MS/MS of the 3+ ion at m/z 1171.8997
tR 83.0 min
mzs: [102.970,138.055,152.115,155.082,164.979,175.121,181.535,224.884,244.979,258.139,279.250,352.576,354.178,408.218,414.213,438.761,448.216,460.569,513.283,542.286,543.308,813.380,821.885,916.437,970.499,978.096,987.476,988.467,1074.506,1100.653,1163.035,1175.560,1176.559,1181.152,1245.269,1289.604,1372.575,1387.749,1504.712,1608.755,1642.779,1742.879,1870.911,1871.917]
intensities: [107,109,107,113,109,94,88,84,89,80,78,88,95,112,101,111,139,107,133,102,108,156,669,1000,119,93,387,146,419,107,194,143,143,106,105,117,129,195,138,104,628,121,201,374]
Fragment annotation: y1 +R at 175.121; y4 +SGE at 448.216; y8 at 916.437; y9 +A at 987.476; y10 +S at 1074.506; y11 +T at 1175.560; y12 +N at 1289.604; y16 at 1642.779; y16^2 at 821.885; b3 +YLH at 414.213; b4 +V at 513.283; b17 at 1870.911; y16-17^2 at 813.380; y23-18^2 at 1163.035; internal PG at 155.082; internal PGAQ at 354.178; y11+i at 1176.559; b17+i at 1871.917
Matches:
1. YLHVTSLLDQLNDSAAEPGAQNTSAPEELSGER via the M+1 peak (confidence 90%)
Mods: none
Molecular formula: C148H234N42O57
Monoisotopic mass: 3511.6703 Da
Bond coverage: 10 of 32

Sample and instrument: The biological material was derived from Homo sapiens. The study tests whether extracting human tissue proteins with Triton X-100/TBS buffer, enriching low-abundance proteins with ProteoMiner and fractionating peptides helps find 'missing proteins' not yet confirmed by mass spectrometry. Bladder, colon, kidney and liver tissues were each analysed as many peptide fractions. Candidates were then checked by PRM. Experimental condition: material: kidney tissue; method: LC-MS/MS, Q Exactive HF. Protein digestion was performed with trypsin. The fragments were produced by HCD.